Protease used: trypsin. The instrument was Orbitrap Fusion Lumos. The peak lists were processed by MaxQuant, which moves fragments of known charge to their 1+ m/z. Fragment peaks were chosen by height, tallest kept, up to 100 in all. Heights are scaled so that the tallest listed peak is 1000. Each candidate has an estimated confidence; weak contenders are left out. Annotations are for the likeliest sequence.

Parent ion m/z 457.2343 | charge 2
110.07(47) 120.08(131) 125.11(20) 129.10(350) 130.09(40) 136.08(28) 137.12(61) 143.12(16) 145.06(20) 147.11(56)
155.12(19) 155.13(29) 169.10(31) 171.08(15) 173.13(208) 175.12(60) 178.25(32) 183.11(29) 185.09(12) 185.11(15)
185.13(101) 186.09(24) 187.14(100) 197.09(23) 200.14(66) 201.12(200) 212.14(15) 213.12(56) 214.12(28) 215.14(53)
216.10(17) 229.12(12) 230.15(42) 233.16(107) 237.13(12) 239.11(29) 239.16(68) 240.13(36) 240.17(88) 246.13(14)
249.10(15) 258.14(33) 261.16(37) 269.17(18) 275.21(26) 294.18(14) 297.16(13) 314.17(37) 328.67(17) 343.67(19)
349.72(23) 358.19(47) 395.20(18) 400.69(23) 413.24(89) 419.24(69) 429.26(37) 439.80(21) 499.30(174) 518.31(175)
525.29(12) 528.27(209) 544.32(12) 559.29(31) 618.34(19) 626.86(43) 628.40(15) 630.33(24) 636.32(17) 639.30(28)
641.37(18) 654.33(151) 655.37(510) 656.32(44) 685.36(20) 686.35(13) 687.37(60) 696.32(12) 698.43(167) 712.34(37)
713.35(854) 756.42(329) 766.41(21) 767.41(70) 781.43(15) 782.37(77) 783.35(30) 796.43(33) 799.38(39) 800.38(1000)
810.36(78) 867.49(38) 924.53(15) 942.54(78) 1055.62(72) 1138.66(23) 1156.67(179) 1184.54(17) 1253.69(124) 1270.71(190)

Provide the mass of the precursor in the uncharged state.
912.454 Da; that is (m/z − 1.00728) times 2.

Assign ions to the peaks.
173.13 → a2+
183.11 → b2-H2O+
185.13 → y1+
201.12 → b2+
230.15 → a3+
240.13 → b3-H2O+
258.14 → b3+
314.17 → y2+
328.67 → y5++
400.69 → y7++
413.24 → y3+
528.27 → y4+
639.30 → y5-NH3+
656.32 → y5+
696.32 → y6-NH3+
713.35 → y6+
782.37 → y7-H2O+
783.35 → y7-NH3+
800.38 → y7+

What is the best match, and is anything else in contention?
LSGQDVER(+10)
Reliability: 0.99

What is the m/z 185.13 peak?
The signal at m/z 185.13 corresponds to y1+, namely the last residue (R), charge 1+.